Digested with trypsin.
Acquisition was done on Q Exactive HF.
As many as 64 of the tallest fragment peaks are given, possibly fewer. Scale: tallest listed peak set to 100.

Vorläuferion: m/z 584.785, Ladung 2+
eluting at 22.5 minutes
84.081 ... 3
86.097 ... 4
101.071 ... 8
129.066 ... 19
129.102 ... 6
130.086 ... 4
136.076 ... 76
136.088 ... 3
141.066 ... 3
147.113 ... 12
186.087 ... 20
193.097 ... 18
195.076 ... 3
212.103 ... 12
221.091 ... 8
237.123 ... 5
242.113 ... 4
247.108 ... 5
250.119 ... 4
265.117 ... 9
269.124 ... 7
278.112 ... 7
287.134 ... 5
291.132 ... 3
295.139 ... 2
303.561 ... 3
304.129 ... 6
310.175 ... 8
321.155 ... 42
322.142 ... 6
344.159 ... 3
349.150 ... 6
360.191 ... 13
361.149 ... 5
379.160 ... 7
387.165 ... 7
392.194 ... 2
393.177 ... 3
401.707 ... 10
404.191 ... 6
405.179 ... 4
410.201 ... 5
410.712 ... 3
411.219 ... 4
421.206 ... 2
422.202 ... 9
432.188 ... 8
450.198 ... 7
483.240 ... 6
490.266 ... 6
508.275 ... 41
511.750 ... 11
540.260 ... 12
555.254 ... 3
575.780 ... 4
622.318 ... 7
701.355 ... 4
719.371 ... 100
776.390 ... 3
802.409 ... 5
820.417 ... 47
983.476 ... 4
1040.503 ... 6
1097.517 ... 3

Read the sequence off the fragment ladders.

The neutral mass of the precursor (m/z 584.785, 2+) is 1167.555 Da.

The y ladder begins at 19.018 (water plus a proton) and is read from the C-terminus:
y1 147.113: +128.095 = K
y2 310.175: +163.062 = Y
y3 411.219: +101.044 = T
y4 508.275: +97.056 = P
y5 622.318: +114.043 = N
y6 719.371: +97.053 = P
y7 820.417: +101.046 = T
y8 983.476: +163.059 = Y
y9 1040.503: +57.027 = G
y10 1097.517: +57.014 = G
From the last y ion to the whole peptide (MH+): 71.05 = A

b series (read from the N-terminus; start 1.007, a proton):
b ion 129.066: +128.059 = a gap (could be Q, or A + G, in either order)
b ion 186.087: +57.021 = G
b ion 349.150: +163.063 = Y
b ion 450.198: +101.048 = T

Calculated mass 1167.556 Da; matched peptide AGGYTPNPTYK.

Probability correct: 0.99
Marked peaks: 147.113 (y1); 310.175 (y2); 411.219 (y3); 508.275 (y4); 622.318 (y5); 719.371 (y6); 360.191 (y6^2+); 820.417 (y7); 410.712 (y7^2+); 983.476 (y8); 1040.503 (y9); 1097.517 (y10); 129.066 (b2); 186.087 (b3); 349.150 (b4); 450.198 (b5); 129.102 (y1-H2O); 130.086 (y1-NH3); 490.266 (y4-H2O); 701.355 (y6-H2O); 802.409 (y7-H2O); 401.707 (y7-H2O^2+); 483.240 (y8-H2O^2+); 511.750 (y9-H2O^2+); 540.260 (y10-H2O^2+); 432.188 (b5-H2O); 101.071 (a2); 321.155 (a4); 422.202 (a5); 575.780 (precursor-H2O^2+); 193.097 (GY-CO internal); 212.103 (PN internal); 221.091 (GY internal); 237.123 (YT-CO internal); 247.108 (YT-H2O internal); 265.117 (YT internal); 278.112 (GGY internal); 379.160 (GGYT internal); 410.201 (TPNP internal); 84.081 (imm K-NH3); 136.076 (imm Y)